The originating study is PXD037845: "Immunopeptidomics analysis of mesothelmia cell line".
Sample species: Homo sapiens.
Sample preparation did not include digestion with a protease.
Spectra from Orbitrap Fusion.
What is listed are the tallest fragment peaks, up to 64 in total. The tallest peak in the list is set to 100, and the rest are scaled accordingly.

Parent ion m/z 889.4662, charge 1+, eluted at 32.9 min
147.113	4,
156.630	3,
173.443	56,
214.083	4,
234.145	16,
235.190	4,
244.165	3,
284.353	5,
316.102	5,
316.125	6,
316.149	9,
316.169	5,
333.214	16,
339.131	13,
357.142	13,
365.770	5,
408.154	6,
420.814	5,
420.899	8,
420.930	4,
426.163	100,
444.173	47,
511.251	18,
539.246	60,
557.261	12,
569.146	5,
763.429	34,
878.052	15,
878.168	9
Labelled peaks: 147.113 is y1, 234.145 is y2, 333.214 is y3, 357.142 is b4, 444.173 is b5, 557.261 is b6, 339.131 is b4-18, 426.163 is b5-18, 539.246 is b6-18
Peptide: (pyro)-QTSGSLVSK
Estimated confidence: 99%
Mods: cyclisation to pyroglutamate on the N-terminus | Monoisotopic mass: 888.4553 Da | Share of listed intensity explained: 57% | Backbone bonds with an ion: 5 of 8 | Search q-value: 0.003 | From protein: CDKN2A-interacting protein (CDKN2AIP, Q9NXV6) | Position in protein: 378-386 | Taxon: Homo sapiens | Observed mass: 888.459 Da